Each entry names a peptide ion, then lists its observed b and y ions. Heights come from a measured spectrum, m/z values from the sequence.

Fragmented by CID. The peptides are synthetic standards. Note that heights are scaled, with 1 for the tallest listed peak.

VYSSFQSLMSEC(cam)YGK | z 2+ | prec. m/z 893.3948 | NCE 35
(263.139, 0.02) = b2
(350.171, 0.05) = b3
(367.198, 0.10) = y3
(437.203, 0.01) = b4
(494.217, 0.01) = y8++
(527.228, 0.30) = y4
(537.733, 0.03) = y9++
(584.271, 0.09) = b5
(601.763, 0.02) = y10++
(656.271, 0.22) = y5
(675.297, 0.03) = y11++
(712.330, 0.21) = b6
(718.813, 0.03) = y12++
(743.303, 1.00) = y6
(762.329, 0.27) = y13++
(799.362, 0.08) = b7
(843.861, 0.08) = y14++
(874.343, 0.94) = y7
(912.446, 0.12) = b8
(987.427, 0.34) = y8
(1043.487, 0.24) = b9
(1074.459, 0.88) = y9
(1130.519, 0.07) = b10
(1202.518, 0.52) = y10
(1259.561, 0.13) = b11
(1349.586, 0.18) = y11
(1419.592, 0.10) = b12
(1436.618, 0.24) = y12
(1523.651, 0.25) = y13
(1582.655, 0.11) = b13
(1639.677, 0.04) = b14

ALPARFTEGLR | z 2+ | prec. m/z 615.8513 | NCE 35
(175.119, 0.08) = y1
(185.128, 0.03) = b2
(282.181, 0.02) = b3
(288.203, 0.07) = y2
(328.698, 0.05) = b6++
(345.224, 0.77) = y3
(353.218, 0.02) = b4
(439.746, 0.05) = y7++
(472.253, 0.03) = b9++
(474.267, 0.07) = y4
(475.264, 0.03) = y8++
(509.319, 0.13) = b5
(523.791, 0.69) = y9++
(575.315, 0.13) = y5
(580.333, 0.08) = y10++
(656.388, 0.03) = b6
(722.383, 0.43) = y6
(757.436, 0.08) = b7
(878.484, 0.02) = y7
(886.478, 1.00) = b8
(943.500, 0.10) = b9
(1046.574, 0.05) = y9
(1056.584, 0.48) = b10

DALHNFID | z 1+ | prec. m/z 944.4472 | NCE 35
(437.214, 0.10) = b4
(551.257, 0.17) = b5
(645.299, 0.16) = y5
(698.326, 0.61) = b6
(758.383, 0.08) = y6
(811.410, 1.00) = b7
(829.420, 0.10) = y7

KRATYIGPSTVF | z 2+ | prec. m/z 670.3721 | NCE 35
(265.155, 0.02) = y2
(285.203, 0.03) = b2
(356.240, 0.01) = b3
(367.221, 0.02) = b6++
(395.732, 0.01) = b7++
(444.259, 0.02) = b8++
(453.234, 0.01) = y4
(457.288, 0.02) = b4
(538.298, 0.18) = b10++
(550.287, 0.08) = y5
(587.833, 1.00) = b11++
(606.325, 0.05) = y11++
(607.309, 0.11) = y6
(620.352, 0.11) = b5
(720.393, 0.04) = y7
(733.436, 0.34) = b6
(790.457, 0.12) = b7
(883.456, 0.01) = y8
(887.510, 0.02) = b8
(974.542, 0.02) = b9
(1055.541, 0.02) = y10
(1075.589, 0.03) = b10
(1174.658, 0.02) = b11
(1211.642, 0.02) = y11

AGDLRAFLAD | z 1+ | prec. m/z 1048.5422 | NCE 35
(513.278, 0.01) = b5
(805.457, 1.00) = y7
(844.468, 0.02) = b8
(915.505, 0.13) = b9
(920.484, 0.02) = y8